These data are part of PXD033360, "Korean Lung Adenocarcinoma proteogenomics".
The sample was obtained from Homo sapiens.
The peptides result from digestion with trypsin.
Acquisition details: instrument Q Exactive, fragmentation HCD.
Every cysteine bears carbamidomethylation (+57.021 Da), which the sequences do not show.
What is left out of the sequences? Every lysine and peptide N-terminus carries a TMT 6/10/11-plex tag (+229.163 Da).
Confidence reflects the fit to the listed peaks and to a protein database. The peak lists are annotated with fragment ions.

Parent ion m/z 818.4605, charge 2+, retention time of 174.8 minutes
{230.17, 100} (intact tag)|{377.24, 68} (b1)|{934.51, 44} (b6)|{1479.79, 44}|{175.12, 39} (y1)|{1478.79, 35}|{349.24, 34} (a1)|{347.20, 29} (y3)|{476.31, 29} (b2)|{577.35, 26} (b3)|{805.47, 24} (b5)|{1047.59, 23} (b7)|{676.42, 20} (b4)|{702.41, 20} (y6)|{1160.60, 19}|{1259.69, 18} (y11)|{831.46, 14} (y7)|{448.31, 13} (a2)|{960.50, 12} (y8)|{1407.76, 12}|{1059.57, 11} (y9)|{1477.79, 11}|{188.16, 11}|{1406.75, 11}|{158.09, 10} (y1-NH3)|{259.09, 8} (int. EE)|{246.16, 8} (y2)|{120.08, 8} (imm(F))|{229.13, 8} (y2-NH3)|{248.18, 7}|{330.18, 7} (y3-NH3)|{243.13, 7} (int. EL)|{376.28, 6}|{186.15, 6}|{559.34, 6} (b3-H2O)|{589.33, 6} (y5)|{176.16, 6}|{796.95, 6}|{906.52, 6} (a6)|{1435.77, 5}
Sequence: FVTVEELLETAR - near certain, 99%
Chemical formula: C71[13C]4H123N16[15N]O23
Explained intensity: 77%
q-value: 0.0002
Protein: T-complex protein 11-like protein 1 (TCP11L1, Q9NUJ3)
Taxon: Homo sapiens
Order not shown by the fragments: L8-E9